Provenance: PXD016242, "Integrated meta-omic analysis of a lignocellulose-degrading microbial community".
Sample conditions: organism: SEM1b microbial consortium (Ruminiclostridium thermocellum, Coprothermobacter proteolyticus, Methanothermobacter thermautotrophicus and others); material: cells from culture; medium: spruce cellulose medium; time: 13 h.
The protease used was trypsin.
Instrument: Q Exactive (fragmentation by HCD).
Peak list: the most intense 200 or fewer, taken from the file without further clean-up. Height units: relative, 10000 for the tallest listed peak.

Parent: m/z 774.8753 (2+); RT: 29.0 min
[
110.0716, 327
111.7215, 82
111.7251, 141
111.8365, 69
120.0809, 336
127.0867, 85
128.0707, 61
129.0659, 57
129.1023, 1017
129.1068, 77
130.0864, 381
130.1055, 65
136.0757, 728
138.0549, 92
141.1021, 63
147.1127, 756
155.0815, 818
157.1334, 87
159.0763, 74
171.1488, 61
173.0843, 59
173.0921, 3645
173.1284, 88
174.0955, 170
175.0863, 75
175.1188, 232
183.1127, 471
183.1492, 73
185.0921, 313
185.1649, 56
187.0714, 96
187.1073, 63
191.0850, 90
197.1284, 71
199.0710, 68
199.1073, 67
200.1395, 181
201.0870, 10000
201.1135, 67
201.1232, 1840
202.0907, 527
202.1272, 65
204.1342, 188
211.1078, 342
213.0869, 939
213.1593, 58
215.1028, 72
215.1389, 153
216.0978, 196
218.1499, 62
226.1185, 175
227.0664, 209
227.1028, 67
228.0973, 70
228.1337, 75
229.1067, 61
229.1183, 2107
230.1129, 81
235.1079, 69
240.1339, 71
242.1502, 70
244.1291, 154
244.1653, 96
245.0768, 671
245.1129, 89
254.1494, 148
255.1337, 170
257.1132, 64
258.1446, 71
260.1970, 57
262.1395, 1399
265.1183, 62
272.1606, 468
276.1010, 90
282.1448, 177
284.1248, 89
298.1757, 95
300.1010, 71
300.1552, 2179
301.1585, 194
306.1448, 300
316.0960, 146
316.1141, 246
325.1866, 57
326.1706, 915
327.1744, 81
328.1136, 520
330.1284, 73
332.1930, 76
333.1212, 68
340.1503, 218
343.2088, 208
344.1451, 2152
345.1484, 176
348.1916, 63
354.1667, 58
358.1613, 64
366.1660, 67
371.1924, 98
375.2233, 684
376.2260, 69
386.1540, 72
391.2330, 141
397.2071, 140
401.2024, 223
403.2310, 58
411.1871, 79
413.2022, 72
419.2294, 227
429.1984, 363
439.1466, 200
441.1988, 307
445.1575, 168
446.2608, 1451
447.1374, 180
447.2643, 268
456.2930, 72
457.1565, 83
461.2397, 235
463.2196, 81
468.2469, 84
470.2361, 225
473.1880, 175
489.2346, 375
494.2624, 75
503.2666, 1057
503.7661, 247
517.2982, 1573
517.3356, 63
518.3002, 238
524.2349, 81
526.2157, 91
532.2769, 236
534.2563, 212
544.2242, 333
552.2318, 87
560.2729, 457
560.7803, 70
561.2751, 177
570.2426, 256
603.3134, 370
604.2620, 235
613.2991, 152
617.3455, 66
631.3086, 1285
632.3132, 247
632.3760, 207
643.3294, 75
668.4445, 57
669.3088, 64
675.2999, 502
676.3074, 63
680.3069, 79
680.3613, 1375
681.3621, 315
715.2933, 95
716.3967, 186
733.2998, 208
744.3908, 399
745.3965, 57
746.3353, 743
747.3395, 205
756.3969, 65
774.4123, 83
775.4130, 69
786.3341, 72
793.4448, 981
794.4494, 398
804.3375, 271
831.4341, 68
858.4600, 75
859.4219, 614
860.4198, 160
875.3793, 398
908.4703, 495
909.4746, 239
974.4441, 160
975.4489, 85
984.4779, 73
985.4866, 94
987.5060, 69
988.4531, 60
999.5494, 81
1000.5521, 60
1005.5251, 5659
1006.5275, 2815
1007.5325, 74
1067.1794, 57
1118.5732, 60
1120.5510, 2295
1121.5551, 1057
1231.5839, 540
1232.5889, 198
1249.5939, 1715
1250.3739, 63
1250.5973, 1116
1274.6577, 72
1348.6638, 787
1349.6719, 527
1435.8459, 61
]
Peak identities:
147.1127,y1 +K
262.1395,y2 +D
375.2233,y3 +I
446.2608,y4 +A
517.2982,y5 +A
680.3613,y6 +Y
793.4448,y7 +L
908.4703,y8 +D
1005.5251,y9 +P
503.2666,y9^2+
1120.5510,y10 +D
1249.5939,y11 +E
1348.6638,y12 +V
201.0870,b2 +AE
300.1552,b3 +V
429.1984,b4 +E
544.2242,b5 +D
129.1023,y1-H2O
130.0864,y1-NH3
244.1291,y2-H2O
245.1129,y2-NH3
987.5060,y9-H2O
494.2624,y9-H2O^2+
1231.5839,y11-H2O
282.1448,b3-H2O
411.1871,b4-H2O
526.2157,b5-H2O
173.0921,a2
272.1606,a3
401.2024,a4
185.0921,internal DP-CO
201.1232,internal EV-CO
211.1078,internal EV-H2O
213.0869,internal DP
227.0664,internal ED-H2O
229.1183,internal EV
235.1079,internal YA
245.0768,internal ED
306.1448,internal YAA
326.1706,internal PDL
328.1136,internal DPD
340.1503,internal EVE-H2O
344.1451,internal VED
348.1916,internal LYA
358.1613,internal EVE
371.1924,internal AAID
419.2294,internal LYAA
441.1988,internal VEDP
457.1565,internal EDPD
463.2196,internal DLYA
473.1880,internal EVED
489.2346,internal PDLY
560.2729,internal PDLYA
631.3086,internal PDLYAA
136.0757,imm Y
130.1055,y1-H2O iso1
174.0955,a2 iso1
202.0907,b2 iso1
202.1272,internal EV-CO iso1
301.1585,b3 iso1
327.1744,internal PDL iso1
345.1484,internal VED iso1
376.2260,y3 iso1
447.2643,y4 iso1
503.7661,y9^2+ iso1
518.3002,y5 iso1
561.2751,internal PDLYA iso1
632.3132,internal PDLYAA iso1
681.3621,y6 iso1
794.4494,y7 iso1
909.4746,y8 iso1
1006.5275,y9 iso1
1007.5325,y9 iso2
1121.5551,y10 iso1
1232.5889,y11-H2O iso1
1250.5973,y11 iso1
1349.6719,y12 iso1
Interpretation: AEVEDPDLYAAIDK
Match probability: 99%
PTMs: none
Elemental formula: C68H105N15O26
Matched intensity: 79%
Bonds covered: 12 of 13
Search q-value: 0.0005
Protein: Ribosome hibernation promoting factor (yfiA, B5Y948)
Protein positions: 73-86
Taxon: Coprothermobacter proteolyticus
Observed mass: 1547.736 Da
Order not shown by the fragments: A1-E2